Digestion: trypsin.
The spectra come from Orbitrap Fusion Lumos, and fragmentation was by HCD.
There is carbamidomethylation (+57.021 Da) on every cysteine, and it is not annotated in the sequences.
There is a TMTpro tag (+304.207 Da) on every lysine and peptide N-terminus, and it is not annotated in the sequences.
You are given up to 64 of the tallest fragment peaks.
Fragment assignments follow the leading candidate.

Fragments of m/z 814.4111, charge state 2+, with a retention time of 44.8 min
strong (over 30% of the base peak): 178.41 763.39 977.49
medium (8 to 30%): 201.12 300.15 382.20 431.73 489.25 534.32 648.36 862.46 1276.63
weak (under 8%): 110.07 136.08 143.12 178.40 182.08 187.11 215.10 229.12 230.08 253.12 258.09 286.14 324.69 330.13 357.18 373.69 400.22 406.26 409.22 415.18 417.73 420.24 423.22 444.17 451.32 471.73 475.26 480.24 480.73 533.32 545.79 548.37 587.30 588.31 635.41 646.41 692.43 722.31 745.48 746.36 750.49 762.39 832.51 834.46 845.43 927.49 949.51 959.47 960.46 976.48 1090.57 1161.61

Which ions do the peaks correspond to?
182.08 y1 +Y; 253.12 y2 +A; 406.26 b1 +T; 534.32 b2 +Q; 648.36 b3 +N; 763.39 b4 +D; 862.46 b5 +V; 977.49 b6 +D; 1090.57 b7 +I; 1161.61 b8 +A; 1276.63 b9 +D; 746.36 b4-NH3; 845.43 b5-NH3; 959.47 b6-H2O; 960.46 b6-NH3; 834.46 a5; 187.11 int DV-CO; 201.12 int DI-CO; 215.10 int DV; 229.12 int DI; 230.08 int ND; 286.14 int ADV; 300.15 int DIA; 330.13 int DVD; 357.18 int ADVA; 415.18 int DIAD; 444.17 int NDVD; 136.08 immonium Y

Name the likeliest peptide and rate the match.
TQNDVDIADVAY, 99%

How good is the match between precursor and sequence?
Theoretical m/z = 814.4104, thus error = +0.9 ppm.

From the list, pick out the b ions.
b1, b2, b3, b4, b5, b6, b7, b8 and b9.

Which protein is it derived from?
Epithelial cell adhesion molecule (EPCAM, P16422), residues 203 to 214.

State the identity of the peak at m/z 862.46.
Peak m/z 862.46 -> b5: the first 5 residues (TQNDV), charge 1+.